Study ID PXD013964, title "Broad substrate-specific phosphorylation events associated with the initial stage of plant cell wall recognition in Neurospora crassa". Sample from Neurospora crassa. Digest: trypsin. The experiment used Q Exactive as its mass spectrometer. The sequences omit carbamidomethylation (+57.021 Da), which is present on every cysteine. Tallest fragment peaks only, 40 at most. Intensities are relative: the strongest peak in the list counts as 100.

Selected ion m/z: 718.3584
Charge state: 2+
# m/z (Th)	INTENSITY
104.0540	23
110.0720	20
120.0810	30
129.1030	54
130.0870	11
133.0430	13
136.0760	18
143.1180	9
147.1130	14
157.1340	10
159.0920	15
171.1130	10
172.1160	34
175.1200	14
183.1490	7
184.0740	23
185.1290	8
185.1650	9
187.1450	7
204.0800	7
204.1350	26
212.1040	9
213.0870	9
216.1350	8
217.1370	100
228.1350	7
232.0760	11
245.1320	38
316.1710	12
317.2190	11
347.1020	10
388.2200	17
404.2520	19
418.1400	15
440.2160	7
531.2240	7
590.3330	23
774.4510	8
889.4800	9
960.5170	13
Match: MLACADAIWSIGK, confident
Chemical formula: C63H102N16O18S2
Calculated mass: 1434.6999 Da
Intensity explained: 67%
Backbone bonds with an ion: 10 of 12
Protein match: ATP-dependent RNA helicase mrh4, mitochondrial (drh-15, Q7SBR1)
Protein positions: 435-447
Peak labels: 104.0540 immonium M; 129.1030 y1-18; 130.0870 y1-17; 133.0430 immonium C(cam); 143.1180 internal IG-28; 147.1130 y1; 157.1340 internal LA-28; 159.0920 immonium W; 171.1130 internal IG; 185.1290 internal LA; 204.0800 internal AC-28; 204.1350 y2; 217.1370 a2; 232.0760 internal AC; 245.1320 b2; 316.1710 b3; 317.2190 y3; 347.1020 internal CAD; 404.2520 y4; 418.1400 internal ACAD; 590.3330 y5; 774.4510 y7; 889.4800 y8; 960.5170 y9